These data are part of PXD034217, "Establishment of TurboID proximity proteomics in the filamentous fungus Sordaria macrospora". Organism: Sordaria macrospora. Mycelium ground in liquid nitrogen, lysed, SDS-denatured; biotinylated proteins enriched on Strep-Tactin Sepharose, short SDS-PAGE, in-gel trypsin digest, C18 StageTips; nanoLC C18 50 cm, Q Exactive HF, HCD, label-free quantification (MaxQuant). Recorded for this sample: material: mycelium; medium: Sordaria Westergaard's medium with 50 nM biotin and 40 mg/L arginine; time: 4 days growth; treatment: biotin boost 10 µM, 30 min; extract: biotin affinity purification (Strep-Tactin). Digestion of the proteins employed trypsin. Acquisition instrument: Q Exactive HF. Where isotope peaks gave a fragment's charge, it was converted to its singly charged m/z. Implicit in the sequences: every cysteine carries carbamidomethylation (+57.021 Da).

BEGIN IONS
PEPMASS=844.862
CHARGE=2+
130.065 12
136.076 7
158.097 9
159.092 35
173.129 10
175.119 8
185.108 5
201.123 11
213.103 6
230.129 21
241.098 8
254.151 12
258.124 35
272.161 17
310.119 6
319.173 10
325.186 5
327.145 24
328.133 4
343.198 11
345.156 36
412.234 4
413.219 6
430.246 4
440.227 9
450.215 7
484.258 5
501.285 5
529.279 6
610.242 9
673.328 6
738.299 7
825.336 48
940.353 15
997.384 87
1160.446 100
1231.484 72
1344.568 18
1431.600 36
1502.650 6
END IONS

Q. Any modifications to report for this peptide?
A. None to report.

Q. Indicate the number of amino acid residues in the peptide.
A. 15 residues long.

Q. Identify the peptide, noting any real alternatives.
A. WASLAYGDSQCMGSR
P(correct): 99%
Runners-up: none

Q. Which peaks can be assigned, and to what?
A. imm Y = 136.076 | imm W = 159.092 | int(SL-CO) = 173.129 | y1 = 175.119 | int(SL) = 201.123 | a2 = 230.129 | int(ASL-H2O) = 254.151 | b2 = 258.124 | int(ASL) = 272.161 | y3 = 319.173 | b3-H2O = 327.145 | int(ASLA) = 343.198 | b3 = 345.156 | b4-H2O = 440.227 | y4 = 450.215 | a5 = 501.285 | b5 = 529.279 | y5 = 610.242 | y6 = 738.299 | y7 = 825.336 | y8 = 940.353 | y9 = 997.384 | y10 = 1160.446 | y11 = 1231.484 | y12 = 1344.568 | y13 = 1431.600 | y14 = 1502.650

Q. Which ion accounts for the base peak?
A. That peak, m/z 1160.446, is y10: the last 10 residues (YGDSQCMGSR), charge 1+.

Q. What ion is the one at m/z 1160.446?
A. That's y10 at m/z 1160.446, in other words the last 10 residues (YGDSQCMGSR), charge 1+.

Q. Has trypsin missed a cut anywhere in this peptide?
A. Zero missed sites.